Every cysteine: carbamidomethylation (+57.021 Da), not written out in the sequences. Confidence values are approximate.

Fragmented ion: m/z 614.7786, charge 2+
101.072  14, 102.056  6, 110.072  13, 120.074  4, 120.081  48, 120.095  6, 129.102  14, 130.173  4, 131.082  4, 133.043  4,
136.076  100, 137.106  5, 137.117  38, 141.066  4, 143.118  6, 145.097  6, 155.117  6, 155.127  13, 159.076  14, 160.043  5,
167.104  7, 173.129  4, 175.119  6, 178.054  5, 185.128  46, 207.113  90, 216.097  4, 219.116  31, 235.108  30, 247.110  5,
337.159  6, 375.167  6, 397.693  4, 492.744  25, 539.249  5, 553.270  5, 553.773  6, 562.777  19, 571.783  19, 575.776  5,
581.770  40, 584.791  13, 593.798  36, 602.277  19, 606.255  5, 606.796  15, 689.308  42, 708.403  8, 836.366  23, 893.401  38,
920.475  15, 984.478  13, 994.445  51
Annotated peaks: 185.128 y1 +R[Label:13C(6)15N(4)] | 602.277 y5 | 689.308 y6 +S | 836.366 y7 +F | 893.401 y8 +G | 994.445 y9 +T | 235.108 b2 +AY | 375.167 b4-18 | 207.113 a2 | 606.255 parent-17^2+ | 131.082 internal TG-28 | 141.066 internal TG-18 | 159.076 internal TG | 102.056 Imm-E | 120.081 Imm-F | 136.076 Imm-Y
Call: AYTGFSSNSER[Label:13C(6)15N(4)] 99%
Modified residues: a heavy SILAC label on R11
Calculated mass: 1227.5395 Da
Cleavages seen: 6 of 10
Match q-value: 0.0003
From protein: Protein phosphatase 1G (PPM1G, O15355)
Neutral mass: 1227.543 Da
Residues whose order the peaks leave open: A1-Y2, S7-E10

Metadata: The sample: organism: Homo sapiens; hepatitis C virus; strain: Huh7.5; material: cell lysate streptavidin pull-down; extract: biotinylated proteins, streptavidin enrichment, in-gel trypsin digest. The proteins underwent trypsin digestion. MS instrument: Q Exactive | fragmentation: HCD.